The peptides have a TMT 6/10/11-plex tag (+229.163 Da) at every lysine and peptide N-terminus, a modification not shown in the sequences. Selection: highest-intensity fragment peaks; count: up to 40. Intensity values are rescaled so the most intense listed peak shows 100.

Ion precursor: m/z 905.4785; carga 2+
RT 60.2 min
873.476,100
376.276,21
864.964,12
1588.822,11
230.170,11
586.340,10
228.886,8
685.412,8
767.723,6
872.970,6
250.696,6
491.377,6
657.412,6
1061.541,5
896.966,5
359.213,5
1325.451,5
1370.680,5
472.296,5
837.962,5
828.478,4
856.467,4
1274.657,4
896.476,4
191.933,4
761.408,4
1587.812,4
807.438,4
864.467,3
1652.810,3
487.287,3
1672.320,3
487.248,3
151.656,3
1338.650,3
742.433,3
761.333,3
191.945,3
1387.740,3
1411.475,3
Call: ELNVGNM[+15.9949]SQTDK
Probability correct: 0.99
Modified residues: oxidation on M7
Molecular formula: C69[13C]8H130N18[15N]2O27S
Explained intensity: 66%
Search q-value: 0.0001
Protein match: PTS mannose transporter subunit IIAB (BWR10_01620, A0A2A5L2P2)
Residues: 101-112
Organism: Lacticaseibacillus rhamnosus
Measured neutral mass: 1808.942 Da
Annotated peaks: y1 (376.276); y5 (807.438); y10 (1338.650); b1 (359.213); b2 (472.296); b3 (586.340); b4 (685.412); b5 (742.433); b6 (856.467); y8-CH4SO (1061.541); y10-CH4SO (1274.657); y11-CH4SO (1387.740); b11-CH4SO (1370.680); a4 (657.412); a6 (828.478); parent-CH4SO(2+) (873.476); parent-H2O(2+) (896.476); parent-NH3(2+) (896.966); tag ion (230.170)

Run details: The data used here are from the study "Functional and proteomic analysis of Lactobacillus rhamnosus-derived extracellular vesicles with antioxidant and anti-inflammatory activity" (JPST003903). In terms of species, the sample is from Lacticaseibacillus rhamnosus. Conditions of this sample: strain: BS-Pro-8 (KCTC 15876BP); material: bacterial vesicles (extracellular vesicles and cell-derived vesicles, pooled); method: TMT 6-plex, nano-LC C18, Orbitrap Exploris 480; tmt channels: extracellular vesicles and cell-derived vesicles. Protein cleavage by trypsin. Method used for fragmentation: HCD.